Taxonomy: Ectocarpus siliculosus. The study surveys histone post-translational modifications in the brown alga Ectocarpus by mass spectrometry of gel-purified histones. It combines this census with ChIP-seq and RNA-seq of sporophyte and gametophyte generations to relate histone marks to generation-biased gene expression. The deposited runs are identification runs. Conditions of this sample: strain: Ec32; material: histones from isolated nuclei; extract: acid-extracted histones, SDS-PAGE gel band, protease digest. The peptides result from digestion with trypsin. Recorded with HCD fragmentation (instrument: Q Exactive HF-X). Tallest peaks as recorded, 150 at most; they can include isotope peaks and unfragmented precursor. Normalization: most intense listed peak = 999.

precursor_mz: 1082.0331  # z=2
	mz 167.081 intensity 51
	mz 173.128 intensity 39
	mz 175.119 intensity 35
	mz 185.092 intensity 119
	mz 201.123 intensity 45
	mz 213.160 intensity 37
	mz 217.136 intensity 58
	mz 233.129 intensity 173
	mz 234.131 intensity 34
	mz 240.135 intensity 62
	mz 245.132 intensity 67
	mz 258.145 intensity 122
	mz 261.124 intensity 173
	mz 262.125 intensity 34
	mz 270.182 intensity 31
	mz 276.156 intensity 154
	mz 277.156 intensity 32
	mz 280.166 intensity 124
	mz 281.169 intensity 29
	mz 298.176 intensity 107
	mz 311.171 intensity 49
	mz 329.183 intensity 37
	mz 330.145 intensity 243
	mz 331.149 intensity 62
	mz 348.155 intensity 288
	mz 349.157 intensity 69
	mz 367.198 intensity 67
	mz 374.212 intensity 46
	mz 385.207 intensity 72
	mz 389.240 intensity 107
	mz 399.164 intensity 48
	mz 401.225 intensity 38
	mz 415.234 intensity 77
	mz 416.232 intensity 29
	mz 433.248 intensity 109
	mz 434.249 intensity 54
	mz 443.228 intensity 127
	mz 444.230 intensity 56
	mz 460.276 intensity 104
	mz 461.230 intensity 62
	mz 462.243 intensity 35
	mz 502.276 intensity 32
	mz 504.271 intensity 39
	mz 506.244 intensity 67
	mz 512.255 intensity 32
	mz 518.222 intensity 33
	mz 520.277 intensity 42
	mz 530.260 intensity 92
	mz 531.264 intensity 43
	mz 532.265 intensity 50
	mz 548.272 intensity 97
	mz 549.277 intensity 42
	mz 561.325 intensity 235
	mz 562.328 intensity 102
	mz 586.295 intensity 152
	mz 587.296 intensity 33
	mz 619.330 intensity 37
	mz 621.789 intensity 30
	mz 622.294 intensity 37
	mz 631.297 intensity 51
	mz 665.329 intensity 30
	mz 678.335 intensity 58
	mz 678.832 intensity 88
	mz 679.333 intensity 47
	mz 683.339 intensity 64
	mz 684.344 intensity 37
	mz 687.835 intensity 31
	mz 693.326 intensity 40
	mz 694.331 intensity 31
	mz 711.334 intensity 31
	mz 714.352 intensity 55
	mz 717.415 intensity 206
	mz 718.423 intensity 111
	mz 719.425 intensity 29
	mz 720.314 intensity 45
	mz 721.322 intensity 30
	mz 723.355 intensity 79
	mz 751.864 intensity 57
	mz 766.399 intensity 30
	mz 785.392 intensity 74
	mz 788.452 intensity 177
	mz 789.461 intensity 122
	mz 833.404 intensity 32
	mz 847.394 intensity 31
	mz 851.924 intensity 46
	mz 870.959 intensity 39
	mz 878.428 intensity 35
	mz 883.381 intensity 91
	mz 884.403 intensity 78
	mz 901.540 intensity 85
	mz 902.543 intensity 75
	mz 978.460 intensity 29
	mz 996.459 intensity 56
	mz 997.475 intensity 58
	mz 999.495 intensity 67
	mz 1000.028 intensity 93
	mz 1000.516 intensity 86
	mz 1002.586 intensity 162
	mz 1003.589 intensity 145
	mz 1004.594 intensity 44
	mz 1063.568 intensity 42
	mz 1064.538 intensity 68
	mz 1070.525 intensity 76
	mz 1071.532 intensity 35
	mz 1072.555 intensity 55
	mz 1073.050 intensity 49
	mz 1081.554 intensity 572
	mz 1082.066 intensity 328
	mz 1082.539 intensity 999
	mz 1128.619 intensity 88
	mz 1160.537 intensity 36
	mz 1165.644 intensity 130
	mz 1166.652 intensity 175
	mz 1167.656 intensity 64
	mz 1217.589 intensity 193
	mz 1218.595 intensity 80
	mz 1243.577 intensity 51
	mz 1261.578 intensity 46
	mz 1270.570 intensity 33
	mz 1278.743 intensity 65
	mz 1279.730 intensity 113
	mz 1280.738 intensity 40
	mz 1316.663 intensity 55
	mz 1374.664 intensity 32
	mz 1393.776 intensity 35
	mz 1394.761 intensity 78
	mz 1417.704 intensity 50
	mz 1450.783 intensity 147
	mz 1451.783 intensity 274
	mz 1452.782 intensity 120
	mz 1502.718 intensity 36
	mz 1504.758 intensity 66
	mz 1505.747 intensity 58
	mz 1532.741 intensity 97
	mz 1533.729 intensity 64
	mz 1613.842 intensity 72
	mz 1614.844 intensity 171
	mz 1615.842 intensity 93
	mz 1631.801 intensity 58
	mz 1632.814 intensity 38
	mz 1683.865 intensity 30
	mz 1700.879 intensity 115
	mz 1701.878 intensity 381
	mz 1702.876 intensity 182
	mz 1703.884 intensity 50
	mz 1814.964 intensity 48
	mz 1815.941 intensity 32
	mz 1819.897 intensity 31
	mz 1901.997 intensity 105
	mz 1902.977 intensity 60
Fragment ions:
y1 +R 175.119
y3 +QA 374.212
y5 +PD 586.295
y6 +Q 714.352
y7 +A 785.392
y9 +DV 999.495
y10 +A 1070.525
y11 +F 1217.589
y12 +V 1316.663
y13 +T 1417.704
y14 +D 1532.741
y15 +V 1631.801
y17 +GM 1819.897
b2 +ML 245.132
b4 +VG 401.225
b5 +M 532.265
b8 +VDT 847.394
b12-H2O 1261.578
a2 217.136
a5 504.271
y5 13C 587.296
y10 13C 1071.532
y11 13C 1218.595
y15 13C 1632.814
First choice: MLVGMVDTVFADVAQPDQAR (0.90)
Calculated monoisotopic mass: 2162.0500 Da | Mass error: +0.8 ppm | Bonds covered: 15 of 19 | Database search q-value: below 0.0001 | Species: Ectocarpus siliculosus
Likely interfering peptide: YPSISYGDLYTLAGVTAIEK (2+, m/z 1081.06): b2 261.124, y2 276.156, b3 348.155, y3 389.240, y4 460.276, b5 548.272, y5 561.325, b6 711.334, y7 717.415, y8 788.452, b8 883.381, y9 901.540, y10 1002.586, y11 1165.644, y14 1450.783, y15 1613.842, y16 1700.879